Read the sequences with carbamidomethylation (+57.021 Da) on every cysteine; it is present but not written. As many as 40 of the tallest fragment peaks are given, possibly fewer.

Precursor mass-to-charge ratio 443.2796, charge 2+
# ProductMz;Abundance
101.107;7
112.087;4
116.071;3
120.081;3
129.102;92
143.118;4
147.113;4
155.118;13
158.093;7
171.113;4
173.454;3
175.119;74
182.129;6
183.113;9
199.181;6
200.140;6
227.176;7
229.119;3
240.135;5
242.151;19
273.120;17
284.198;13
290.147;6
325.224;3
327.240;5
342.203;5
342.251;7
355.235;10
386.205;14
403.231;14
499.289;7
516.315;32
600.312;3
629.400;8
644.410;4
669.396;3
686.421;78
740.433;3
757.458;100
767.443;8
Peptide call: KAGILLDR (confident)
Modified residues: none
Chemical formula: C39H72N12O11
Explained intensity: 76%
Cleavages seen: 7 of 7
Source protein: Large ribosomal subunit protein bL20 (rplT, Q8RGH2)
Observed mass: 884.545 Da
Stretches of unproven order: none
Fragment annotation: a1 101.107, R-NH3 immonium 112.087, int(GI-CO) 143.118, y1-NH3 158.093, int(GI) 171.113, y1 175.119, b2-H2O 182.129, b2-NH3 183.113, int(IL-CO) 199.181, b2 200.140, int(IL) 227.176, int(LD) 229.119, b3-NH3 240.135, int(AGI) 242.151, y2-NH3 273.120, int(GIL) 284.198, y2 290.147, int(LLD) 342.203, int(AGIL) 355.235, y3-NH3 386.205, y3 403.231, y4-NH3 499.289, y4 516.315, y5 629.400, y6-NH3 669.396, y6 686.421, y7-NH3 740.433, y7 757.458

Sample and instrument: The sample under study is from Fusobacterium nucleatum subsp. nucleatum ATCC 23726. The proteins were cleaved with trypsin. Spectra were acquired by HCD fragmentation; the instrument was Orbitrap Fusion.